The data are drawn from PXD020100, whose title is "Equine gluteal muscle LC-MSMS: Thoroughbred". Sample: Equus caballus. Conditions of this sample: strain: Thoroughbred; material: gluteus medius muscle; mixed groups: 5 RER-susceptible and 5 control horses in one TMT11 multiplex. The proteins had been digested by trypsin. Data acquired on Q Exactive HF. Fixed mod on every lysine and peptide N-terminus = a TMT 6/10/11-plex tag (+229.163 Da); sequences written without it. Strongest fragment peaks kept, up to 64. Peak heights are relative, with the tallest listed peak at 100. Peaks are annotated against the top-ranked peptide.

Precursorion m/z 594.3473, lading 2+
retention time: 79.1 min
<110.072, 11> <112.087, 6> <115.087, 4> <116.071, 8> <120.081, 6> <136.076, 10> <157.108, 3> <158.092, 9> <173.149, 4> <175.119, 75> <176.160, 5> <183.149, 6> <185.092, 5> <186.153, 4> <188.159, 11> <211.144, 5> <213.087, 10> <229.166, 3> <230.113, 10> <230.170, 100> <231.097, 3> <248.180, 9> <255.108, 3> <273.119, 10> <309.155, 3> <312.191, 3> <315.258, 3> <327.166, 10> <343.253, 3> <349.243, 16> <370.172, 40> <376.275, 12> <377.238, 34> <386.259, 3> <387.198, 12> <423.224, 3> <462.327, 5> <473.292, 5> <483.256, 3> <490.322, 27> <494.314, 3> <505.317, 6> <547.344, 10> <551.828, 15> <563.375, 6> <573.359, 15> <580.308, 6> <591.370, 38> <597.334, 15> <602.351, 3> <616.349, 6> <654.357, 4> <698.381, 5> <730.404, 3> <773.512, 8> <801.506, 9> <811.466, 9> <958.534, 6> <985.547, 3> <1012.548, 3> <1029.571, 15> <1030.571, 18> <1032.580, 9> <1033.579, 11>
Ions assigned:
175.12 y1
387.20 y3
597.33 y5
698.38 y6
811.47 y7
377.24 b1
490.32 b2
591.37 b3
801.51 b5
157.11 y1-H2O
158.09 y1-NH3
273.12 y2-NH3
370.17 y3-NH3
483.26 y4-NH3
580.31 y5-NH3
573.36 b3-H2O
349.24 a1
462.33 a2
563.38 a3
773.51 a5
183.15 internal-PL-CO
185.09 internal-PD-CO
211.14 internal-PL
213.09 internal-PD
312.19 internal-LTP
423.22 internal-PLPD
112.09 imm(R-NH3)
120.08 imm(F)
230.17 whole tag
Top candidate: FLTPLPDR, 99%
Formula: C53[13C]4H91N12[15N]O14 | Mass error: -9.5 ppm | Bonds covered: 5 of 7 | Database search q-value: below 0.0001 | Organism: Equus caballus | Measured neutral mass: 1186.680 Da | Stretches of unproven order: P4-L5, P6-D7